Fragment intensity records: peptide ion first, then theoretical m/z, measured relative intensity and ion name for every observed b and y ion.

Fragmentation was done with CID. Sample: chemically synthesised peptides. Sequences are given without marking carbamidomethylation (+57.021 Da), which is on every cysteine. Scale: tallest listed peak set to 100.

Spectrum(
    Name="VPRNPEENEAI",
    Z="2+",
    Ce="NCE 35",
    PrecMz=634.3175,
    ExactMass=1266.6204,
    x=[197.128, 203.139, 332.182, 347.188, 353.230, 411.709, 446.225, 467.272, 468.730, 533.252, 536.257, 564.325, 568.770, 575.267, 584.783, 693.368, 704.310, 801.362, 822.410, 915.405, 936.453, 1065.496, 1071.506, 1136.533, 1168.559],
    relInt=[1, 2, 1, 1, 2, 1, 2, 7, 3, 32, 1, 1, 100, 1, 10, 7, 1, 5, 13, 2, 5, 11, 1, 4, 1],
    ann=["b2", "y2", "y3", "b6^2", "b3", "b7^2", "y4", "b4", "b8^2", "b9^2", "y9^2", "b5", "b10^2", "y5", "y10^2", "b6", "y6", "y7", "b7", "y8", "b8", "b9", "y9", "b10", "y10"]
)

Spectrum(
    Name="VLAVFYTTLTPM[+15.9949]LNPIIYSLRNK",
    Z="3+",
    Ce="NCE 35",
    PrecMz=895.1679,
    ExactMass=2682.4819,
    x=[284.197, 309.190, 383.265, 417.257, 447.264, 503.806, 530.334, 530.341, 552.332, 609.354, 617.373, 693.397, 739.413, 780.436, 787.940, 794.445, 838.464, 945.529, 996.053, 1006.604, 1008.576, 1077.585, 1103.657, 1109.624, 1151.119, 1200.653, 1206.677, 1212.174, 1217.700, 1236.172, 1292.714, 1330.784, 1353.712, 1466.796, 1574.872, 1580.839, 1675.920, 1789.004],
    relInt=[2, 1, 3, 2, 1, 1, 5, 5, 1, 3, 1, 9, 5, 7, 91, 8, 100, 25, 34, 1, 11, 37, 3, 9, 50, 10, 2, 1, 2, 8, 1, 1, 1, 1, 1, 1, 1, 1],
    ann=["b3", "y5^2", "b4", "y3", "y7^2", "y8^2", "b5", "y4", "y9^2", "y10^2", "y5", "b6", "y12^2", "y6", "y13^2", "b7", "y14^2", "y16^2", "y17^2", "y8", "b9", "y18^2", "y9", "b10", "y19^2", "y20^2", "b11", "b21^2", "y10", "y21^2", "y22^2", "y11", "b12", "b13", "y13", "b14", "y14", "y15"]
)

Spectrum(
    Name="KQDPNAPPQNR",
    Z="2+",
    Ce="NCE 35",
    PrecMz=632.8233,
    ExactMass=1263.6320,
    x=[257.161, 289.162, 292.145, 306.167, 372.188, 424.717, 447.233, 469.241, 504.746, 514.273, 568.776, 583.283, 611.326, 654.321, 682.363, 751.373, 796.406, 893.459, 976.485, 1008.486, 1090.528, 1136.544],
    relInt=[4, 1, 2, 1, 43, 1, 8, 1, 1, 8, 10, 6, 55, 16, 10, 3, 2, 100, 3, 23, 3, 5],
    ann=["b2", "y2", "b5^2", "y5^2", "b3", "b8^2", "y8^2", "b4", "y9^2", "y4", "y10^2", "b5", "y5", "b6", "y6", "b7", "y7", "y8", "b9", "y9", "b10", "y10"]
)

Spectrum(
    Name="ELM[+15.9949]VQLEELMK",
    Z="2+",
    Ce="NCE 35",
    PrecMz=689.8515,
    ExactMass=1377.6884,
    x=[243.134, 278.153, 325.165, 381.707, 390.169, 391.237, 489.238, 495.270, 520.280, 568.788, 617.296, 625.330, 649.323, 730.380, 762.407, 859.423, 890.465, 988.466, 989.534, 1101.550, 1136.569, 1232.590, 1249.653],
    relInt=[8, 11, 1, 1, 10, 17, 8, 1, 41, 46, 12, 8, 91, 10, 84, 9, 100, 7, 65, 8, 11, 20, 4],
    ann=["b2", "y2", "y5^2", "y6^2", "b3", "y3", "b4", "y8^2", "y4", "y9^2", "b5", "y10^2", "y5", "b6", "y6", "b7", "y7", "b8", "y8", "b9", "y9", "b10", "y10"]
)

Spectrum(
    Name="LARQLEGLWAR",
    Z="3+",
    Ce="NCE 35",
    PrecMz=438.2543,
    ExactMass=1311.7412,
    x=[171.118, 175.119, 185.128, 216.621, 235.148, 246.156, 273.163, 291.690, 301.674, 341.230, 356.211, 366.195, 384.722, 422.737, 432.235, 441.264, 469.288, 486.767, 534.303, 545.319, 564.817, 569.822, 582.372, 600.336, 602.341, 711.415, 731.383, 768.436, 844.468, 881.520, 1067.600],
    relInt=[4, 4, 3, 7, 1, 16, 6, 8, 7, 5, 38, 2, 13, 1, 100, 1, 6, 1, 8, 9, 13, 1, 9, 13, 59, 14, 8, 13, 1, 5, 1],
    ann=["b3^2", "y1", "b2", "y3^2", "b4^2", "y2", "y4^2", "b5^2", "y5^2", "b3", "b6^2", "y6^2", "b7^2", "y7^2", "y3", "b8^2", "b4", "y8^2", "b9^2", "y4", "y9^2", "b10^2", "b5", "y10^2", "y5", "b6", "y6", "b7", "y7", "b8", "b9"]
)

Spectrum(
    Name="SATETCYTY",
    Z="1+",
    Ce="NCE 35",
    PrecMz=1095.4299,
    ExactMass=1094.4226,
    x=[389.167, 446.192, 490.214, 606.223, 650.245, 707.271, 813.308, 836.313, 914.356, 937.361, 1008.398],
    relInt=[1, 4, 7, 25, 23, 24, 63, 7, 100, 30, 1],
    ann=["b4", "y3", "b5", "y4", "b6", "y5", "b7", "y6", "b8", "y7", "y8"]
)

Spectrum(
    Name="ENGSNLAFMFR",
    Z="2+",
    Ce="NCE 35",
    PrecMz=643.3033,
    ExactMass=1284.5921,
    x=[244.093, 301.114, 322.187, 336.170, 388.146, 453.228, 493.250, 502.189, 521.761, 578.782, 600.296, 615.273, 671.333, 686.310, 784.417, 833.379, 898.460, 964.419, 985.492, 1042.514, 1111.488, 1156.557],
    relInt=[2, 1, 30, 1, 3, 61, 1, 3, 6, 3, 100, 18, 93, 5, 34, 7, 16, 3, 4, 16, 4, 1],
    ann=["b2", "b3", "y2", "y5^2", "b4", "y3", "y8^2", "b5", "y9^2", "y10^2", "y4", "b6", "y5", "b7", "y6", "b8", "y7", "b9", "y8", "y9", "b10", "y10"]
)

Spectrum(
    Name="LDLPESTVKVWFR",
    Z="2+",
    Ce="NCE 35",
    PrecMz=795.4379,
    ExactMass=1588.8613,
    x=[229.118, 322.187, 342.202, 417.753, 439.255, 468.277, 492.274, 508.267, 511.793, 568.298, 576.314, 607.335, 624.840, 634.848, 655.330, 681.382, 708.382, 735.430, 738.896, 756.377, 834.498, 855.446, 935.546, 983.541, 1022.578, 1082.609, 1151.621, 1248.674, 1268.688, 1361.758, 1415.757, 1476.785],
    relInt=[1, 2, 1, 1, 1, 1, 1, 15, 6, 1, 2, 13, 73, 1, 1, 100, 1, 12, 5, 3, 4, 3, 5, 1, 9, 6, 4, 12, 1, 1, 1, 1],
    ann=["b2", "y2", "b3", "y6^2", "b4", "y7^2", "b9^2", "y3", "y8^2", "b5", "y9^2", "y4", "y10^2", "b11^2", "b6", "y11^2", "b12^2", "y5", "y12^2", "b7", "y6", "b8", "y7", "b9", "y8", "b10", "y9", "y10", "b11", "y11", "b12", "y12"]
)

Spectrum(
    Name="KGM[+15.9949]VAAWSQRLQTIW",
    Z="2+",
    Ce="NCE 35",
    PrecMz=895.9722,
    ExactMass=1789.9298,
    x=[318.181, 333.159, 380.694, 419.229, 424.210, 432.228, 488.239, 503.265, 516.285, 547.287, 566.290, 574.302, 609.325, 622.832, 644.844, 660.372, 680.362, 686.861, 729.896, 737.385, 760.381, 793.927, 803.414, 816.473, 831.925, 847.413, 944.531, 975.472, 1031.563, 1131.573, 1217.643, 1244.657, 1288.680, 1359.717, 1372.715, 1458.785, 1473.763, 1586.847, 1605.821, 1662.842],
    relInt=[2, 1, 1, 1, 1, 2, 1, 5, 1, 2, 1, 5, 1, 3, 1, 1, 1, 19, 4, 23, 8, 100, 3, 8, 1, 4, 7, 2, 24, 4, 23, 8, 16, 12, 4, 5, 1, 1, 1, 2],
    ann=["y2", "b3", "b7^2", "y3", "b8^2", "b4", "b9^2", "b5", "y8^2", "y4", "b10^2", "b6", "y9^2", "b11^2", "y10^2", "y5", "y11^2", "b12^2", "y12^2", "b13^2", "b7", "b14^2", "y13^2", "y6", "y14^2", "b8", "y7", "b9", "y8", "b10", "y9", "b11", "y10", "y11", "b12", "y12", "b13", "b14", "y13", "y14"]
)

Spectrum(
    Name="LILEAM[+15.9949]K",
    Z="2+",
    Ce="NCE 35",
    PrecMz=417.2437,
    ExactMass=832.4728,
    x=[147.113, 227.175, 294.148, 304.160, 340.259, 360.702, 365.185, 469.302, 494.228, 540.339, 607.312, 687.375, 720.396],
    relInt=[1, 29, 1, 1, 2, 1, 3, 1, 6, 1, 100, 1, 2],
    ann=["y1", "b2", "y2", "y5^2", "b3", "y6^2", "y3", "b4", "y4", "b5", "y5", "b6", "y6"]
)

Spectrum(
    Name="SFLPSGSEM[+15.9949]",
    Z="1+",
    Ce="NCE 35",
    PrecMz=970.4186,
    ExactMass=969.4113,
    x=[295.096, 348.192, 382.128, 439.149, 445.245, 526.181, 532.277, 589.298, 623.234, 676.330, 736.318, 805.373, 883.387],
    relInt=[1, 1, 1, 2, 1, 1, 1, 2, 100, 3, 25, 9, 1],
    ann=["y2", "b3", "y3", "y4", "b4", "y5", "b5", "b6", "y6", "b7", "y7", "b8", "y8"]
)

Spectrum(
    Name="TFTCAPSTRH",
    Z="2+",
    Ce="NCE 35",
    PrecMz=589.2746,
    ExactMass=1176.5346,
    x=[249.123, 299.159, 312.178, 334.677, 350.171, 413.226, 414.693, 465.217, 500.258, 510.202, 511.740, 538.751, 581.239, 597.310, 668.347, 678.292, 765.324, 828.378, 866.371, 929.426, 1022.472, 1076.494],
    relInt=[15, 1, 5, 1, 6, 4, 8, 100, 10, 4, 6, 10, 80, 100, 40, 1, 1, 31, 1, 32, 23, 1],
    ann=["b2", "y5^2", "y2", "y6^2", "b3", "y3", "y7^2", "y8^2", "y4", "b4", "b9^2", "y9^2", "b5", "y5", "y6", "b6", "b7", "y7", "b8", "y8", "b9", "y9"]
)

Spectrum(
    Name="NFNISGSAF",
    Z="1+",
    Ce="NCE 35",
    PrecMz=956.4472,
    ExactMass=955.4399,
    x=[262.119, 324.155, 376.162, 381.177, 468.209, 489.246, 576.278, 581.293, 633.299, 695.336, 720.331, 791.368, 842.404],
    relInt=[1, 1, 13, 1, 7, 26, 14, 14, 8, 14, 37, 100, 3],
    ann=["b2", "y3", "b3", "y4", "y5", "b4", "b5", "y6", "b6", "y7", "b7", "b8", "y8"]
)